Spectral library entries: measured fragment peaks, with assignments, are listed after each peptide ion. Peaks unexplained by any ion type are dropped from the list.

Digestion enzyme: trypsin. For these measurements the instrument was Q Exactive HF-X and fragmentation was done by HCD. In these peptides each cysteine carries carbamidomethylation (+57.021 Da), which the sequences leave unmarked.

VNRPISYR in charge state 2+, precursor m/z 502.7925
112.089 [24%] "immonium R-NH3"
136.078 [45%] "immonium Y"
158.095 [22%] "y1-NH3"
175.121 [100%] "y1"
214.122 [14%] "b2"
321.161 [11%] "y2-NH3"
353.199 [11%] "b3-NH3"
370.224 [41%] "b3"
396.235 [14%] "y6^2"
444.743 [14%] "y7-NH3^2"
493.790 [41%] "precursor-H2O^2"
635.361 [97%] "y5"
667.397 [16%] "b6"
774.434 [15%] "y6-NH3"
830.468 [29%] "b7"
888.484 [26%] "y7-NH3"
Conf.: secure